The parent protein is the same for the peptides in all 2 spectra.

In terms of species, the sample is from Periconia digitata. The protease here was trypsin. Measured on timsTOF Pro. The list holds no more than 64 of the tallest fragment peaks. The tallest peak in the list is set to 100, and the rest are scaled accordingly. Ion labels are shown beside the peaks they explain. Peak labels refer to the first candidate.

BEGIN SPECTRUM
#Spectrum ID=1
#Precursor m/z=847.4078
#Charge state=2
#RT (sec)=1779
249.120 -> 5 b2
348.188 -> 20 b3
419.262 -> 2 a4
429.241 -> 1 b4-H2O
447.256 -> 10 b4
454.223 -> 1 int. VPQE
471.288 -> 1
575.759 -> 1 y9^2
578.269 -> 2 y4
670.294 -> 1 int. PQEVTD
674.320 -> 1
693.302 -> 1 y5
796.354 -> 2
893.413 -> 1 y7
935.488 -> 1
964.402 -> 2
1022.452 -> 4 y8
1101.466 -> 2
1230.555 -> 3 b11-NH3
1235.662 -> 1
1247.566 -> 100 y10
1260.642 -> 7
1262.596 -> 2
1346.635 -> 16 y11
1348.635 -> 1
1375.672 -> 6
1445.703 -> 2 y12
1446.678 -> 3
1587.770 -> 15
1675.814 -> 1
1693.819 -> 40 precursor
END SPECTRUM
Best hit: TFVVPQEVTDMYHK
Confidence: very strong

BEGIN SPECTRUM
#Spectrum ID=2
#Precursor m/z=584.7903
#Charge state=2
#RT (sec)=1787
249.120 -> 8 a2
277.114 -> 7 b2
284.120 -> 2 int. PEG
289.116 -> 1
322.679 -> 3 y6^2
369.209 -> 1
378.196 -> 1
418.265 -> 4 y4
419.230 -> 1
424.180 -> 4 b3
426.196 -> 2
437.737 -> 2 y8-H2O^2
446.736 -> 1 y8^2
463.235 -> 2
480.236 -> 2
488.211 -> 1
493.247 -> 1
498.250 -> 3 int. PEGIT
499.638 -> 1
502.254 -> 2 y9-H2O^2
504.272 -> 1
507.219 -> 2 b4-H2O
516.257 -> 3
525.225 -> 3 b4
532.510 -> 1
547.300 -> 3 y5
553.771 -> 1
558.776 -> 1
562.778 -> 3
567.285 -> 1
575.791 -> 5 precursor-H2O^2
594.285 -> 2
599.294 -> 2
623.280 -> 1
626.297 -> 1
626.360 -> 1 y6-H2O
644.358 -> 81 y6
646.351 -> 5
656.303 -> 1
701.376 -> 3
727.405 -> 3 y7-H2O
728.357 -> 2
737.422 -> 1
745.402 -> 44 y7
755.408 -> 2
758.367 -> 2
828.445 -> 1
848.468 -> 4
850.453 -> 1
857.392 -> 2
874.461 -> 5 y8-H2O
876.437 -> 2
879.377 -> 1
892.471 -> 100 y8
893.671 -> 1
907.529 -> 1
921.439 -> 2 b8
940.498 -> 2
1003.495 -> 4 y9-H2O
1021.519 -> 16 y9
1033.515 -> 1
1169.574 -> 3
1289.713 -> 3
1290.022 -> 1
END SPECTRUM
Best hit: FEFTPEGITK
Confidence: very strong

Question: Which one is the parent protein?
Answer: Transketolase (PDIGIT_LOCUS14142, A0A9W4XQW2).

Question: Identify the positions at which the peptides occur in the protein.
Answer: TFVVPQEVTDMYHK (287-300), FEFTPEGITK (648-657).

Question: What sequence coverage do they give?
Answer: Together they cover 24 out of 684 residues (4%).